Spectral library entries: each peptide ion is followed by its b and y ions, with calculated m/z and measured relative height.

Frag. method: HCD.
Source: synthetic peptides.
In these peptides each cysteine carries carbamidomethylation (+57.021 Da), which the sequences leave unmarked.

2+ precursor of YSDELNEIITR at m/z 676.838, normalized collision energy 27
175.119; 11% "y1"
251.103; 34% "b2"
276.167; 28% "y2"
366.130; 18% "b3"
389.251; 38% "y3"
429.756; 1% "y7^2"
495.172; 26% "b4"
502.335; 29% "y4"
551.791; 3% "y9^2"
595.307; 4% "y10^2"
608.256; 12% "b5"
631.377; 30% "y5"
722.299; 3% "b6"
745.420; 100% "y6"
851.342; 6% "b7"
858.504; 58% "y7"
964.426; 4% "b8"
987.547; 26% "y8"
1077.510; 2% "b9"
1102.574; 70% "y9"
1189.606; 39% "y10"

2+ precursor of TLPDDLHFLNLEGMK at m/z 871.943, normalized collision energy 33
147.113; 14% "y1"
215.139; 11% "b2"
278.153; 6% "y2"
335.175; 21% "y3"
464.217; 10% "y4"
544.781; 12% "y9^2"
577.301; 6% "y5"
601.324; 6% "y10^2"
658.837; 10% "y11^2"
691.344; 15% "y6"
716.350; 7% "y12^2"
764.877; 100% "y13^2"
792.389; 4% "b7"
804.428; 23% "y7"
821.419; 5% "y14^2"
939.457; 3% "b8"
951.497; 42% "y8"
1088.556; 32% "y9"
1166.584; 3% "b10"
1201.640; 7% "y10"
1279.668; 2% "b11"
1316.667; 4% "y11"
1431.694; 5% "y12"
1465.732; 1% "b13"
1528.746; 16% "y13"

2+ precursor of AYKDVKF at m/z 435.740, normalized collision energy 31
166.086; 93% "y1"
235.108; 34% "b2"
294.181; 60% "y2"
318.689; 21% "y5^2"
363.203; 13% "b3"
393.250; 30% "y3"
400.221; 37% "y6^2"
478.230; 73% "b4"
508.277; 47% "y4"
577.298; 30% "b5"
636.372; 100% "y5"
799.435; 12% "y6"

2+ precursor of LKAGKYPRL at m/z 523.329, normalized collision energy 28
242.186; 19% "b2"
313.223; 6% "b3"
367.221; 1% "y6^2"
385.256; 6% "y3"
402.740; 22% "y7^2"
457.782; 3% "b8^2"
466.787; 56% "y8^2"
498.340; 5% "b5"
548.319; 15% "y4"
661.403; 2% "b6"
676.414; 5% "y5"
733.436; 29% "y6"
804.473; 100% "y7"
932.568; 2% "y8"

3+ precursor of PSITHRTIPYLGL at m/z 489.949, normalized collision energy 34
132.102; 76% "y1"
185.092; 18% "b2"
189.123; 86% "y2"
298.176; 5% "b3"
302.207; 5% "y3"
346.696; 5% "b6^2"
397.219; 32% "b7^2"
399.224; 4% "b4"
453.761; 100% "b8^2"
502.288; 66% "b9^2"
536.283; 1% "b5"
562.324; 2% "y5"
583.819; 37% "b10^2"
640.362; 3% "b11^2"
668.872; 3% "b12^2"
692.384; 3% "b6"
793.432; 8% "b7"
906.516; 32% "b8"
1166.632; 15% "b10"

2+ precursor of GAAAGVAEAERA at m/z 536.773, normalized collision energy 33
129.066; 19% "b2"
200.103; 66% "b3"
246.156; 8% "y2"
271.140; 12% "b4"
328.162; 15% "b5"
373.196; 1% "y7^2"
375.199; 6% "y3"
427.230; 7% "b6"
437.225; 2% "y9^2"
446.236; 22% "y4"
498.267; 2% "b7"
575.278; 32% "y5"
646.315; 100% "y6"
745.384; 22% "y7"
802.405; 85% "y8"
873.442; 29% "y9"
944.480; 7% "y10"

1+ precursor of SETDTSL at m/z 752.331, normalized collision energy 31
217.082; 100% "b2"
219.134; 20% "y2"
318.130; 46% "b3"
320.182; 13% "y3"
433.157; 14% "b4"
534.204; 13% "b5"

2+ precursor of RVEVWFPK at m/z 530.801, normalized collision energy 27
147.113; 6% "y1"
244.166; 91% "y2"
335.687; 3% "b5^2"
385.219; 4% "b3"
391.234; 9% "y3"
409.221; 2% "b6^2"
484.288; 5% "b4"
577.313; 2% "y4"
670.367; 23% "b5"
676.382; 2% "y5"
817.436; 100% "b6"